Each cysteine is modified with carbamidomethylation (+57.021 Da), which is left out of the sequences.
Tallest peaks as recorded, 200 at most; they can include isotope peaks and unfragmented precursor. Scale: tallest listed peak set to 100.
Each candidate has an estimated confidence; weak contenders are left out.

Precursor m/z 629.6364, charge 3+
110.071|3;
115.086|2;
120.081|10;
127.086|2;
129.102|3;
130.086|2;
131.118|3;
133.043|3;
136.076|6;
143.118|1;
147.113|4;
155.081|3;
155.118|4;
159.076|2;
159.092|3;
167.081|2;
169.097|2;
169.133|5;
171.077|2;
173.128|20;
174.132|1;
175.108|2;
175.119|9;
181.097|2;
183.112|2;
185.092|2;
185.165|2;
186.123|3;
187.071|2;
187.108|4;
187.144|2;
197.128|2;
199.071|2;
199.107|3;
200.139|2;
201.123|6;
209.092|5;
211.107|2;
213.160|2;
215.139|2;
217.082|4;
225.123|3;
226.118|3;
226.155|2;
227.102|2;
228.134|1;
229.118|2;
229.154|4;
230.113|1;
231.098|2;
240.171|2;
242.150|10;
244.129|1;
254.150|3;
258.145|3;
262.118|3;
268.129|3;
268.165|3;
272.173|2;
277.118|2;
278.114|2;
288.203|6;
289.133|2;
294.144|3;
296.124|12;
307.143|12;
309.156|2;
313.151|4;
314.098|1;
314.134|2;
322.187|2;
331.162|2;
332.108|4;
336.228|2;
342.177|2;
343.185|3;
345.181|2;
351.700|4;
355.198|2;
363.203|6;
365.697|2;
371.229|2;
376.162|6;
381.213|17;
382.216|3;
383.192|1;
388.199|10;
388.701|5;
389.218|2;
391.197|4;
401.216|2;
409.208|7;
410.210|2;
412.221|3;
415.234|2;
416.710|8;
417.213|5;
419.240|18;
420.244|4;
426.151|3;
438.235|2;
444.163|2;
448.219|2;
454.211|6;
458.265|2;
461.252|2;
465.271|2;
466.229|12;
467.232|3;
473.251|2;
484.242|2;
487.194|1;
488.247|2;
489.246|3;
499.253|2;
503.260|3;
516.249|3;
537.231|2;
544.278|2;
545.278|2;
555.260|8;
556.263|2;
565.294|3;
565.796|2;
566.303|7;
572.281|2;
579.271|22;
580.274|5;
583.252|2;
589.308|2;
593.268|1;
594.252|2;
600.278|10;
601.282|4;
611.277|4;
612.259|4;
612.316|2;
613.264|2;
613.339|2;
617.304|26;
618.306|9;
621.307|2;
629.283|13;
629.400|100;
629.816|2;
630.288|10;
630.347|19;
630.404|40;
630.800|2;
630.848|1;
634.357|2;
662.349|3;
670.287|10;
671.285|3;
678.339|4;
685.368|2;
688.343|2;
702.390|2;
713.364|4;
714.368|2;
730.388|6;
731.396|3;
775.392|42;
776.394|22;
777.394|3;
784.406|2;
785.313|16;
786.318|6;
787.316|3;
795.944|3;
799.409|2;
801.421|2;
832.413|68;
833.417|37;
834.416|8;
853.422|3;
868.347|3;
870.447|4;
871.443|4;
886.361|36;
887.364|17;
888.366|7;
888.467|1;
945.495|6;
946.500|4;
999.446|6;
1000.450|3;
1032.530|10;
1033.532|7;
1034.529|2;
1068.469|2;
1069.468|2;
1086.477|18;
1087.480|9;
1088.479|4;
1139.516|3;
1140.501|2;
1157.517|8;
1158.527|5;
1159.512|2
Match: LQFNNIASITDDTFCK, 99%
PTMs: only the fixed ones; Chemical formula: C82H127N21O28S; Calculated mass: 1885.8880 Da; Error: -0.3 ppm; Matched intensity: 28%; Bond coverage: 14 of 15; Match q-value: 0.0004; From protein: Mimecan (OGN, P20774); Species: Homo sapiens; Measured neutral mass: 1885.887 Da; Residues whose order the peaks leave open: L1-Q2
Peak identities:
147.11 y1
307.14 y2
454.21 y3
555.26 y4
670.29 y5
785.31 y6
886.36 y7
999.45 y8
1086.48 y9
1157.52 y10
242.15 b2
389.22 b3
503.26 b4
617.30 b5
730.39 b6
801.42 b7
129.10 y1-18
130.09 y1-17
289.13 y2-18
868.35 y7-18
1068.47 y9-18
225.12 b2-17
600.28 b5-17
713.36 b6-17
784.41 b7-17
870.45 b8-18
589.31 a5
702.39 a6
314.10 int. TDD-18
332.11 int. TDD
342.18 int. NNI
376.16 int. FNN
489.25 int. FNNI
120.08 immonium F
133.04 immonium C(cam)
556.26 y4 M+1
601.28 b5-17 M+1
618.31 b5 M+1
671.29 y5 M+1
714.37 b6-17 M+1
731.40 b6 M+1
786.32 y6 M+1
787.32 y6 M+2
871.44 b8-18 M+1
887.36 y7 M+1
888.37 y7 M+2
1000.45 y8 M+1
1069.47 y9-18 M+1
1087.48 y9 M+1
1088.48 y9 M+2
1158.53 y10 M+1

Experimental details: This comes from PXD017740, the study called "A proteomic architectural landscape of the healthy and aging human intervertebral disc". The sample material stems from Homo sapiens. Conditions of this sample: material: intervertebral disc; extract: 4M guanidine hydrochloride extract, tryptic peptides; fraction: high pH reversed-phase fraction 2. Proteolysis: trypsin. Recorded with HCD fragmentation (instrument: Orbitrap Fusion Lumos).